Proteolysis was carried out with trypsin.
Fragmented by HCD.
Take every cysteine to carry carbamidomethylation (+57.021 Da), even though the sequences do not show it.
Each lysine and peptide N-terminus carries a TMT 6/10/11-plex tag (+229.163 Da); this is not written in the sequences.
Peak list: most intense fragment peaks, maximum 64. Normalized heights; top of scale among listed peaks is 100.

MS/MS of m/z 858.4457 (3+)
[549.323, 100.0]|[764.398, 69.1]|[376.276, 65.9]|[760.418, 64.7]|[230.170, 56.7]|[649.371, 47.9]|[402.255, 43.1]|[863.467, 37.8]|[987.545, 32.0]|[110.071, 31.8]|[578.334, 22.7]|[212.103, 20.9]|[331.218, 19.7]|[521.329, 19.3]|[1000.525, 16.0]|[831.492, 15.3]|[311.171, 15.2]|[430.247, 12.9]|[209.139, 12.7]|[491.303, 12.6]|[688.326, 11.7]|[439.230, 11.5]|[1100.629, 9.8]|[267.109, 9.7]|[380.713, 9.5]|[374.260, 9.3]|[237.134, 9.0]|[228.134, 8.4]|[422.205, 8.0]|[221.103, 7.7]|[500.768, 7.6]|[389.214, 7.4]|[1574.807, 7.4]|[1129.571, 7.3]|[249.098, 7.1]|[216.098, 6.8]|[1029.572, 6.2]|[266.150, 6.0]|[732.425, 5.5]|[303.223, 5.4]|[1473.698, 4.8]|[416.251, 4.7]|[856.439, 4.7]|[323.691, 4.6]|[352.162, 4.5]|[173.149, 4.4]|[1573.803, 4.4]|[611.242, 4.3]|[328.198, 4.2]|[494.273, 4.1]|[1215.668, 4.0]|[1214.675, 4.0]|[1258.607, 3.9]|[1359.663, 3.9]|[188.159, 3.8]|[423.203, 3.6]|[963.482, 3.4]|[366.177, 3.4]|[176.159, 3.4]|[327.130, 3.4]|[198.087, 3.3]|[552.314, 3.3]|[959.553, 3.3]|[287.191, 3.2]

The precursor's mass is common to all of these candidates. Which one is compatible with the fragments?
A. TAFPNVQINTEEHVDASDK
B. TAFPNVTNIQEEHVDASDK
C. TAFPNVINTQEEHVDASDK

Chosen: A (TAFPNVQINTEEHVDASDK). The b and y ions that match come to 20 for A, 15 for B and 15 for C.

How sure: secure
Assigned peaks: immonium H 110.07, int(NT-H2O) 198.09, int(HV-CO) 209.14, int(PN) 212.10, int(NT) 216.10, int(VQ) 228.13, cleaved tag 230.17, int(HV) 237.13, int(EH-H2O) 249.10, int(EH) 267.11, a1 303.22, int(PNV) 311.17, b1 331.22, int(HVD) 352.16, int(EHV) 366.18, a2 374.26, y1 376.28, b2 402.26, int(PNVQ) 439.23, y2 491.30, y7 2+ 500.77, a3 521.33, b3 549.32, int(PNVQI) 552.31, y3 578.33, y4 649.37, a5 732.43, b5 760.42, y5 764.40, y6 863.47, a7 959.55, b7 987.55, y7 1000.53, b8 1100.63, y8 1129.57, b9 1214.68, b9 13C 1215.67, y9 1258.61, y10 1359.66, y11 1473.70, b12 1573.80, b12 13C 1574.81